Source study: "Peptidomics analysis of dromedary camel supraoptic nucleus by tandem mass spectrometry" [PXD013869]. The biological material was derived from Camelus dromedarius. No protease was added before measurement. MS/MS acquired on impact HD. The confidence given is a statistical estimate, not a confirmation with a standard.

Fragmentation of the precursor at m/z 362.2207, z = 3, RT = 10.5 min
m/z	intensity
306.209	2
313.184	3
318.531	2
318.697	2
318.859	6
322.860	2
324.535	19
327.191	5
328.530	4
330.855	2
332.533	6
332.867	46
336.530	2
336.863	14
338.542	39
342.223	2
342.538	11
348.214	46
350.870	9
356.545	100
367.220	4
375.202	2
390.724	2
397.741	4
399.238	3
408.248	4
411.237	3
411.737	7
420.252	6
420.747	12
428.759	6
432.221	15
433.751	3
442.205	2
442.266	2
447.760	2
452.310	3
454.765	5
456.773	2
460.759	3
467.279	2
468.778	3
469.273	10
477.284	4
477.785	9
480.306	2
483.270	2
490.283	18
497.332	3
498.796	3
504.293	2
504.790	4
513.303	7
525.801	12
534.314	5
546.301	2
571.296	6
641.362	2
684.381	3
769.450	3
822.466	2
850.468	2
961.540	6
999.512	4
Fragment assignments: 375.202 = y3; 432.221 = y4; 338.542 = y8³⁺; 497.332 = b4; 420.252 = b7²⁺; 571.296 = y5-NH3; 684.381 = y6-NH3; 420.747 = y7-NH3²⁺; 498.796 = y8-NH3²⁺; 367.220 = b3-NH3; 480.306 = b4-NH3; 822.466 = b7-NH3; 411.737 = b7-NH3²⁺; 356.545 = prec-NH3³⁺
Hits:
1. ARRIRGERA (prob. 0.99)
PTMs: none
Formula: C43H81N21O12
Error: +2.7 ppm
Matched intensity: 39%
Backbone bonds with an ion: 5 of 8
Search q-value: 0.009
Observed mass: 1083.640 Da